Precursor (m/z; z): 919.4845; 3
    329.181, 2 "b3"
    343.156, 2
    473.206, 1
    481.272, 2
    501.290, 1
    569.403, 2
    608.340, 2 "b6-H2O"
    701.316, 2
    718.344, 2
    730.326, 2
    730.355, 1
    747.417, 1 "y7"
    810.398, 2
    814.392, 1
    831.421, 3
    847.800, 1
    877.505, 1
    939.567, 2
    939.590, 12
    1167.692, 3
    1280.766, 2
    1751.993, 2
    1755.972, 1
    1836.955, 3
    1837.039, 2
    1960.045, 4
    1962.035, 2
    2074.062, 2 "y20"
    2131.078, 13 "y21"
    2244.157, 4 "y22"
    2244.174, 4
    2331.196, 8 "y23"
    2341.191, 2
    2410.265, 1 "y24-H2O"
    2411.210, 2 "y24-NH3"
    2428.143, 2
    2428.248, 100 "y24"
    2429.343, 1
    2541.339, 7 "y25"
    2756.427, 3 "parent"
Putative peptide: TNIPSLGDDSGLVVEALDGRPGIFSAR (fairly confident, 90%)
Mods: none | Precursor mass error: +6.4 ppm | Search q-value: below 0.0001 | Protein match: dITP/XTP pyrophosphatase (rdgB, A0A3M7L966) | Location: 62-88 | Residues whose order the peaks leave open: T1-N2, D8-R20, P21-R27

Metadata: Species of origin: Chryseobacterium nematophagum. Sample conditions: material: culture supernatant (secreted proteins); genotype: wild type; time: overnight culture; extract: TCA precipitation. enzyme=trypsin. Instrument | timsTOF HT.